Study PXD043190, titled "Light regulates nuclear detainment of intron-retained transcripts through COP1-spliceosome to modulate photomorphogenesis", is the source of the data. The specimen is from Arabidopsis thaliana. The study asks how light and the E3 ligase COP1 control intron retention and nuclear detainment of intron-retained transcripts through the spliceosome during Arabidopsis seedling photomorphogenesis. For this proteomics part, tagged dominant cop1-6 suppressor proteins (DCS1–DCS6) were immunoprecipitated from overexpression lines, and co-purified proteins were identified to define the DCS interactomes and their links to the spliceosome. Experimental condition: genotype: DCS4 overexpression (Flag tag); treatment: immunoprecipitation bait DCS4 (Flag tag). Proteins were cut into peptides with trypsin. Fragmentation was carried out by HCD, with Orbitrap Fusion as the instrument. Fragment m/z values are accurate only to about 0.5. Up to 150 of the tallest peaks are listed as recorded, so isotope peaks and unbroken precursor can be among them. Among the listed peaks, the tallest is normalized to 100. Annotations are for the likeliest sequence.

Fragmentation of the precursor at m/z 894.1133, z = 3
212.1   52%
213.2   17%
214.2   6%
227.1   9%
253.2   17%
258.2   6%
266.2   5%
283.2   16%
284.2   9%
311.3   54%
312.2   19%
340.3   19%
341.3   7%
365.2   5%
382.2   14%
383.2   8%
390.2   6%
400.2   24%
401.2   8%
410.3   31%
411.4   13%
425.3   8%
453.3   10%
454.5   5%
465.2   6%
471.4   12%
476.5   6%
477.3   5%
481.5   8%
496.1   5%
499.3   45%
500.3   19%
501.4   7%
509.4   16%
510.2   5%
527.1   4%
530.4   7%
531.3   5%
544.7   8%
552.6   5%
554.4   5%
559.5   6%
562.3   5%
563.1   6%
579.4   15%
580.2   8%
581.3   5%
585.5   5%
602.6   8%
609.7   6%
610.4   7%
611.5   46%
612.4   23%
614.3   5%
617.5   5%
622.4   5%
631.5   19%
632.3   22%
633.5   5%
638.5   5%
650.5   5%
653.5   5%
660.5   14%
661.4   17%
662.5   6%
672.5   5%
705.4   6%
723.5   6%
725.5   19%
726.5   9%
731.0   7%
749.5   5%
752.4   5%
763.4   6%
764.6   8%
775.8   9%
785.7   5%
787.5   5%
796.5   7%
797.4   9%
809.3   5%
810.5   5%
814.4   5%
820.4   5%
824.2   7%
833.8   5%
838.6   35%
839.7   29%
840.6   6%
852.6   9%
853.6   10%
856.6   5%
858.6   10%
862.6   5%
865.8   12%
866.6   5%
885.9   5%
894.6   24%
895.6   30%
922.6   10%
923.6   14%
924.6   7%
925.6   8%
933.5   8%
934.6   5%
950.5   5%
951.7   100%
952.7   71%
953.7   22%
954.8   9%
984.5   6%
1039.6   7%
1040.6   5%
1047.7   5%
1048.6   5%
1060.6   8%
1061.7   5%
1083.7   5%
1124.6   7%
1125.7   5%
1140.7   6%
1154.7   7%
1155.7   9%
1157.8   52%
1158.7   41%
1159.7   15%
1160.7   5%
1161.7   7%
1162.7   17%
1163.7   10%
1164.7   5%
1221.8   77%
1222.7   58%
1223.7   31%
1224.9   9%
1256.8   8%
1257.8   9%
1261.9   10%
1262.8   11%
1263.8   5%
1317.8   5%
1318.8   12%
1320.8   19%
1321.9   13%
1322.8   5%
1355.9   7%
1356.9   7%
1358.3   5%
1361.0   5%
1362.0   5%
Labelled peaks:
660.5,y5+
1124.6,y9+
1221.8,y10+ +P
611.5,y10++
1320.8,y11+ +V
865.8,y15++
253.2,b2+ +HD
400.2,b3+ +F
499.3,b4+ +V
725.5,b6+ +PE
838.6,b7+ +L
951.7,b8+ +I
1162.7,b10+ +PN
631.5,b11++ +V
382.2,b3-H2O+
471.4,a4+
923.6,a8+
401.2,b3+ M+1
500.3,b4+ M+1
726.5,b6+ M+1
952.7,b8+ M+1
1125.7,y9+ M+1
1163.7,b10+ M+1
1222.7,y10+ M+1
1321.9,y11+ M+1
Candidates, best first:
1. HDFVPELIPNVVVPSDM[Oxidation]DELKDR, probability 99%
Mods: oxidation on M17 | Chemical formula: C118H186N30O39S | Matched intensity: 36% | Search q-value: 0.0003